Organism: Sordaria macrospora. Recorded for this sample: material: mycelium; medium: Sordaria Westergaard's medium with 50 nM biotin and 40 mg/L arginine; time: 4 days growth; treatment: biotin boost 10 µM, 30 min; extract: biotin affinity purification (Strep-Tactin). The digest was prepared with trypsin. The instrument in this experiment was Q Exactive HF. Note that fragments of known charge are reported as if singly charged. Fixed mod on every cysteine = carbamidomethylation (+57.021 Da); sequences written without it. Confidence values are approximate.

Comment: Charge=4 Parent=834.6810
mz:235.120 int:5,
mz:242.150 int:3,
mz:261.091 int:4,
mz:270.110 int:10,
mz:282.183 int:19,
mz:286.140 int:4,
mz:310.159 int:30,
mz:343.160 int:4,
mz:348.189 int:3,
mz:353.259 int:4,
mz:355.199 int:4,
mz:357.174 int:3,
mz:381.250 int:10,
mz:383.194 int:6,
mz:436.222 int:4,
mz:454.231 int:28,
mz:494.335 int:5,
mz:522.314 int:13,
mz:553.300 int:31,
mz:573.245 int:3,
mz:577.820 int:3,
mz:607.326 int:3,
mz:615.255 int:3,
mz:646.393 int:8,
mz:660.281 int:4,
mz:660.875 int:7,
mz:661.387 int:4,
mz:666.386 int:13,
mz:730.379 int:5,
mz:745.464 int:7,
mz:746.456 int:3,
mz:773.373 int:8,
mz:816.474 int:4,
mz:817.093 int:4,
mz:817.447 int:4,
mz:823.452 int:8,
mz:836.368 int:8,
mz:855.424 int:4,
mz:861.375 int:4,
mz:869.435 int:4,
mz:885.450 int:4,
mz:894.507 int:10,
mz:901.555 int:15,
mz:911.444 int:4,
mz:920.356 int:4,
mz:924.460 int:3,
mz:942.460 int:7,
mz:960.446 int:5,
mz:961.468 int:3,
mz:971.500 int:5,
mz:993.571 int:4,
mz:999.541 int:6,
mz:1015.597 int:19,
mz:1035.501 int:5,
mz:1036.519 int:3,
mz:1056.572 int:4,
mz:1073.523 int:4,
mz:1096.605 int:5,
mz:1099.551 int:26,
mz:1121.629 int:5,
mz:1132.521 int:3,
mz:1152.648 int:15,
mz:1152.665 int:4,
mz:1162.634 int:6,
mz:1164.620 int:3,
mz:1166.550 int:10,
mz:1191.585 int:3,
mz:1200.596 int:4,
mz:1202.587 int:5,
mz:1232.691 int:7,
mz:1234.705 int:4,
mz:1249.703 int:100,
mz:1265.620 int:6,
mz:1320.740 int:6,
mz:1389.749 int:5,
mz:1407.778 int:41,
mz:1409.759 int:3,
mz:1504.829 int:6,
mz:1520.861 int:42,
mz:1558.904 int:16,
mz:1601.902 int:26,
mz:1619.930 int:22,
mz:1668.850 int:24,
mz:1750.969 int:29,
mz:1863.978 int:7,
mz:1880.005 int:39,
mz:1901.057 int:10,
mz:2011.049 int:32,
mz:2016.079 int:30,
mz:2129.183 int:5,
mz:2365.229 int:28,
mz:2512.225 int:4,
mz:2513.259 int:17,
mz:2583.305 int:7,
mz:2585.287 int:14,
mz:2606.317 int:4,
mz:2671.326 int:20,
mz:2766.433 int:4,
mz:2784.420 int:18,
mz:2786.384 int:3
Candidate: GDPLAVLSAM[+15.9949]K[+226.0776]MEMVISAPHNGVVSTLAVR (likely); alternatively GDPLAVLSAMK[+226.0776]M[+15.9949]EMVISAPHNGVVSTLAVR (unlikely)
Same sequence; the site is what is uncertain.
Neutral mass: 3334.695 Da
Ions assigned (top candidate):
- 1249.703: y12
- 1520.861: y15
- 1407.778: y14
- 1880.005: y18
- 2011.049: y19
- 553.300: b6
- 1750.969: y17
- 2365.229: y20
- 454.231: b5
- 1601.902: y16-H2O
- 1619.930: y16
- 282.183: int(PLA)
- 1015.597: y10
- 901.555: y9
- 1152.648: y11
- 666.386: b7
- 381.250: int(PLAV)
- 270.110: b3
- 646.393: y6
- 1232.691: y12-NH3
- 745.464: y7
- 660.875: y13++
- 2583.305: y22
- 383.194: b4
- 1320.740: y13
- 494.335: int(PLAVL)
- 235.120: int(PH)
- 1389.749: y14-H2O
- 971.500: b10
- 1035.501: b18-NH3++
- 355.199: a4
- 436.222: b5-H2O
- 261.091: int(ME)